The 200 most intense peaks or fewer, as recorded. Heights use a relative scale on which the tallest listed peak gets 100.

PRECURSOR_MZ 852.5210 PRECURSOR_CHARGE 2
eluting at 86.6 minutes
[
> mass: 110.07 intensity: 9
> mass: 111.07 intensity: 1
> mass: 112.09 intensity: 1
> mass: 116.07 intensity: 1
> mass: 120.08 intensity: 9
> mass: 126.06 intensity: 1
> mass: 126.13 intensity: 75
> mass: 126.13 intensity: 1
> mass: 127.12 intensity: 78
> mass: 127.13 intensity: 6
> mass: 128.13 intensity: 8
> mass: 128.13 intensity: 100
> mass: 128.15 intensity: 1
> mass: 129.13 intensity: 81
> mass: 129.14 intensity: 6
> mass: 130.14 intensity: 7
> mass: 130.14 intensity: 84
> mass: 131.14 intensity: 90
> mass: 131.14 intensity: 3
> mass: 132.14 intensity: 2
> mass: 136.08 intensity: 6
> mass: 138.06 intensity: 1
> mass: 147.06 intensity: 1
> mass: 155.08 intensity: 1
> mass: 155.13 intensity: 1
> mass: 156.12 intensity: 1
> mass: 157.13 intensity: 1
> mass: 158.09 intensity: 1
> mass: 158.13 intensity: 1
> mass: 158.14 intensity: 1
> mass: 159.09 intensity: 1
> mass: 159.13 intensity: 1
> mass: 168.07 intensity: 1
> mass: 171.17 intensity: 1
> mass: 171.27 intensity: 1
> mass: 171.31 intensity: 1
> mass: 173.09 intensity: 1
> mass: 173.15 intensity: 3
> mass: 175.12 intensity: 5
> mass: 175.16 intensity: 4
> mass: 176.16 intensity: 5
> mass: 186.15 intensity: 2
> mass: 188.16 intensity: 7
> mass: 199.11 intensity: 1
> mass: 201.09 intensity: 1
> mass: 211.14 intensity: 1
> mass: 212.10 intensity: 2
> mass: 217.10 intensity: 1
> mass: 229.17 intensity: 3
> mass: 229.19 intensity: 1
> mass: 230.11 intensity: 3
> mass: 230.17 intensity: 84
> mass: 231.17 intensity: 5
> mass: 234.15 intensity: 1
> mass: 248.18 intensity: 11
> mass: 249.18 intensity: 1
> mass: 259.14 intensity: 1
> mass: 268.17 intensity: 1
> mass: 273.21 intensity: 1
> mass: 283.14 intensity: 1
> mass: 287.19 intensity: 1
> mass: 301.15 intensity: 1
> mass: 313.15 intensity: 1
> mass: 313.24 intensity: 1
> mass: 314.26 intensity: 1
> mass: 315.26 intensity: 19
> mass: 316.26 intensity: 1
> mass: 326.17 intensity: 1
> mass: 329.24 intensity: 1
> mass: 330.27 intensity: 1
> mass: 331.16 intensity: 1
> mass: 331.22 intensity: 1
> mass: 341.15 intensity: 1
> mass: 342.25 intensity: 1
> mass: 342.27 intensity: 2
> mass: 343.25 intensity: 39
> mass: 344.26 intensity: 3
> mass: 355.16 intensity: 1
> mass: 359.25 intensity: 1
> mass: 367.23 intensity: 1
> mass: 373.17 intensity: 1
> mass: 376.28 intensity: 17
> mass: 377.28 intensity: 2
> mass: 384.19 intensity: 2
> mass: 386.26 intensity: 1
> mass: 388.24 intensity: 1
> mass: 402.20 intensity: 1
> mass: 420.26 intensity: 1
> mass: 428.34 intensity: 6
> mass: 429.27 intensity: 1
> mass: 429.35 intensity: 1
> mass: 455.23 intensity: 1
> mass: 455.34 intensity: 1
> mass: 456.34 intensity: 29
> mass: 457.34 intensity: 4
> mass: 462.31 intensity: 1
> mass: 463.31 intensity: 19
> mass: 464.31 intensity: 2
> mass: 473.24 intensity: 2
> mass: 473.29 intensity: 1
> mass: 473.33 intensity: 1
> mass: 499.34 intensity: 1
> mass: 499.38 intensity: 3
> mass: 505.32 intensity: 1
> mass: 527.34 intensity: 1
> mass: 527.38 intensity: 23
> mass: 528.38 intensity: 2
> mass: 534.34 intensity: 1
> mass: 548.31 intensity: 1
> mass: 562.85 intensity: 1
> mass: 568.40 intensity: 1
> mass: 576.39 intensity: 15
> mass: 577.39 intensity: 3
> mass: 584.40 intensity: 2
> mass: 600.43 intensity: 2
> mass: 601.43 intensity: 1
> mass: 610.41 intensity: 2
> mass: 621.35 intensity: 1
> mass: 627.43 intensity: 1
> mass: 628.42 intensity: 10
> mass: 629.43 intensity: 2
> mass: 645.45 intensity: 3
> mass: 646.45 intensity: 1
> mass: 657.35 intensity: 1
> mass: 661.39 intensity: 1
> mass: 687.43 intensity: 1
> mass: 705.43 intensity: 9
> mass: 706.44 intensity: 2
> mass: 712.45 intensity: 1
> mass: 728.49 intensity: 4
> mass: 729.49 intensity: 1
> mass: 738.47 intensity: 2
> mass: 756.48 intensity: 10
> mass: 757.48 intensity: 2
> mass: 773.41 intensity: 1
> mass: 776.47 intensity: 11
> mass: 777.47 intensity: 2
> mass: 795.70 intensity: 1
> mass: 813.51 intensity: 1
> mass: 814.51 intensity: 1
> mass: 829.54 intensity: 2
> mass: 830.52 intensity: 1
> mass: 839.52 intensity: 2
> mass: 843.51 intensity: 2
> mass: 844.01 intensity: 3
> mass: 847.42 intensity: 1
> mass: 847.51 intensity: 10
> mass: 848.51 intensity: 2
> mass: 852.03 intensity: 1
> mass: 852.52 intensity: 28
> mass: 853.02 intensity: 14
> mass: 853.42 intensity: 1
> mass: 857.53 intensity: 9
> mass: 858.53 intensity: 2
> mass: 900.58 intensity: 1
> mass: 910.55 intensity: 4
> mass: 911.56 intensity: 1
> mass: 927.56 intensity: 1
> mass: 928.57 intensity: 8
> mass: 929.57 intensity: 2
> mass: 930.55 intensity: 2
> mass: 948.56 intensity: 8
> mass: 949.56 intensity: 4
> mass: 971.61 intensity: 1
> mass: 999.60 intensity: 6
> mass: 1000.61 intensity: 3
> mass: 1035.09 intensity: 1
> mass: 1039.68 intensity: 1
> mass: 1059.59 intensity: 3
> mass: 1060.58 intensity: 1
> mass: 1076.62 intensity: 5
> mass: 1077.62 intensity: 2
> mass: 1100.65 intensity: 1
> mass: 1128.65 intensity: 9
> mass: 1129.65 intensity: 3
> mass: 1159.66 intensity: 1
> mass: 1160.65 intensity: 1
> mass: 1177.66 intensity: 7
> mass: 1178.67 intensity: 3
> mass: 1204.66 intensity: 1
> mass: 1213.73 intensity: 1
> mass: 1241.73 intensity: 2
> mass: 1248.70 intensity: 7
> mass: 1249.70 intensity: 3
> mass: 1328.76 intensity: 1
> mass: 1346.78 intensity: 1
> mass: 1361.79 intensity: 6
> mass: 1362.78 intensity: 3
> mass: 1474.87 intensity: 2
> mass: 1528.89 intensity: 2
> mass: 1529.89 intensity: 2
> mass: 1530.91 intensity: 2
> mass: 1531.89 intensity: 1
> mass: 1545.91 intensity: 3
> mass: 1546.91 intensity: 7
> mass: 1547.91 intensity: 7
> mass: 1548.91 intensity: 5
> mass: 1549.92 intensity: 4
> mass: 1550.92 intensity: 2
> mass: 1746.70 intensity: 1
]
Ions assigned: 376.28 = y1+; 463.31 = y2+; 576.39 = y3+; 705.43 = y4+; 776.47 = y5+; 847.51 = y6+; 948.56 = y7+; 1076.62 = y8+; 1177.66 = y9+; 1248.70 = y10+; 1361.79 = y11+; 343.25 = b1+; 456.34 = b2+; 527.38 = b3+; 628.42 = b4+; 756.48 = b5+; 857.53 = b6+; 928.57 = b7+; 999.60 = b8+; 1128.65 = b9+; 1241.73 = b10+; 1328.76 = b11+; 359.25 = y1-NH3+; 687.43 = y4-H2O+; 930.55 = y7-H2O+; 1059.59 = y8-NH3+; 1159.66 = y9-H2O+; 1160.65 = y9-NH3+; 610.41 = b4-H2O+; 738.47 = b5-H2O+; 839.52 = b6-H2O+; 910.55 = b7-H2O+; 315.26 = a1+; 428.34 = a2+; 499.38 = a3+; 600.43 = a4+; 728.49 = a5+; 829.54 = a6+; 900.58 = a7+; 971.61 = a8+; 1100.65 = a9+; 1213.73 = a10+; 843.51 = p-H2O++; 844.01 = p-NH3++; 852.52 = p++; 155.08 = int AT-H2O; 173.09 = int AT; 201.09 = int AE; 212.10 = int TQ-H2O; 230.11 = int TQ; 283.14 = int ATQ-H2O; 301.15 = int ATQ; 313.15 = int TQT-H2O; 331.16 = int TQT; 373.17 = int TAAE; 402.20 = int ATQT; 230.17 = intact tag; 126.13 = tag reporter; 126.13 = tag reporter; 127.12 = tag reporter; 127.13 = tag reporter; 128.13 = tag reporter; 128.13 = tag reporter; 129.13 = tag reporter; 129.14 = tag reporter; 130.14 = tag reporter; 130.14 = tag reporter; 131.14 = tag reporter; 131.14 = tag reporter; 132.14 = tag reporter M+1; 231.17 = intact tag M+1; 316.26 = a1+ M+1; 344.26 = b1+ M+1; 377.28 = y1+ M+1; 429.35 = a2+ M+1; 457.34 = b2+ M+1; 464.31 = y2+ M+1; 528.38 = b3+ M+1; 577.39 = y3+ M+1; 601.43 = a4+ M+1; 629.43 = b4+ M+1; 706.44 = y4+ M+1; 729.49 = a5+ M+1; 757.48 = b5+ M+1; 777.47 = y5+ M+1; 848.51 = y6+ M+1; 853.02 = p++ M+1; 858.53 = b6+ M+1; 911.56 = b7-H2O+ M+1; 929.57 = b7+ M+1; 949.56 = y7+ M+1; 1000.61 = b8+ M+1; 1077.62 = y8+ M+1; 1129.65 = b9+ M+1; 1178.67 = y9+ M+1; 1249.70 = y10+ M+1; 1362.78 = y11+ M+1
Peptide matches:
1. [TMT6plex]-LLATQTAAELSK[TMT6plex]: high, 99%
Mods: a TMT 6/10/11-plex tag on the N-terminus and a TMT 6/10/11-plex tag on K12; Theoretical neutral mass: 1703.0235 Da; Precursor error: +2.3 ppm; Share of listed intensity explained: 86%; Bond coverage: 11 of 11; Organism: Homo sapiens; Order not fixed by the main ion series: none

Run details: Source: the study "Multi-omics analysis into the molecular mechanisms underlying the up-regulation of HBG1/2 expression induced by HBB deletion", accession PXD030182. Organism: Homo sapiens. Sample details: strain: HUDEP2; material: cells; mixed conditions: wild type and HBB knockout. Enzyme used for proteolysis: trypsin. Mass spectrometer LTQ Orbitrap, fragmentation HCD.